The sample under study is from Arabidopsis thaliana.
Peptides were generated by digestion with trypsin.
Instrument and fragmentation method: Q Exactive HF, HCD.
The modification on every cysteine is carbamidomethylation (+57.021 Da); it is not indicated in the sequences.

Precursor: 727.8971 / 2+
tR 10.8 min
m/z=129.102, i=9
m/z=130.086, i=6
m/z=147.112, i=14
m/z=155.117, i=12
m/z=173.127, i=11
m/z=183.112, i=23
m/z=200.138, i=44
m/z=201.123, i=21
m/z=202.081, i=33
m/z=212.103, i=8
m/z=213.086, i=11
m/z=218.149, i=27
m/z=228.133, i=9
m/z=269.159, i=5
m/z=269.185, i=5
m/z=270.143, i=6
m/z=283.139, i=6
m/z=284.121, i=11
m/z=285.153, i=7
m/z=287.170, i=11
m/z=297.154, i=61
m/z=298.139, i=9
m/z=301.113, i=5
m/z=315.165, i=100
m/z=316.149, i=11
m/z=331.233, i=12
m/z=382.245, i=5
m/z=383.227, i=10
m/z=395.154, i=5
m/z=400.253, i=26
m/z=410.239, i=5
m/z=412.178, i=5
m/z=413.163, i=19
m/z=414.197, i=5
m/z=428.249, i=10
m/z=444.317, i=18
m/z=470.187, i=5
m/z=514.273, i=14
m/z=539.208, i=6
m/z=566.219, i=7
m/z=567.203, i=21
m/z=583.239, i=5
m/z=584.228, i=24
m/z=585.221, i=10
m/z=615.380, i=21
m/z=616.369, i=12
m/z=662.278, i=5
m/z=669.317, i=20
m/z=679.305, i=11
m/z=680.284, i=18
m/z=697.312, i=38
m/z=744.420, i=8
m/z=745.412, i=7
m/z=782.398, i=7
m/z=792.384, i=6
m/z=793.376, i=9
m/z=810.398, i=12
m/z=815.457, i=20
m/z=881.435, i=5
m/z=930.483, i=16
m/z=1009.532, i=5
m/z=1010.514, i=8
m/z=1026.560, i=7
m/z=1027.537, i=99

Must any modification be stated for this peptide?
Yes, the following: deamidation on N6.

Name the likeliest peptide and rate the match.
1. LSNLPN[Deamidated]AEGNLIAK (0.95)

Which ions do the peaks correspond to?
y1-H2O+ (129.102); y1-NH3+ (130.086); y1+ (147.112); a2+ (173.127); b2-H2O+ (183.112); y2-H2O+ (200.138); b2+ (201.123); internal SN (202.081); internal PN[Deamidated] (213.086); y2+ (218.149); internal NL (228.133); internal PN[Deamidated]A (284.121); internal GNL (285.153); a3+ (287.170); b3-H2O+ (297.154); b3-NH3+ (298.139); internal EGN (301.113); b3+ (315.165); y3+ (331.233); a4+ (400.253); b4-H2O+ (410.239); internal PN[Deamidated]AE (413.163); internal EGNL (414.197); b4+ (428.249); y4+ (444.317); internal PN[Deamidated]AEG (470.187); y10++ (514.273); internal PN[Deamidated]AEGN (584.228); y6+ (615.380); y7+ (744.420); y8+ (815.457); y9+ (930.483); y10-H2O+ (1009.532); y10-NH3+ (1010.514); y10+ (1027.537)

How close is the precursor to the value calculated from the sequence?
The calculated value is m/z 727.8961, and the resulting error is +1.4 ppm.

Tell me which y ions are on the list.
y1, y2, y3, y4, y6, y7, y8, y9 and y10.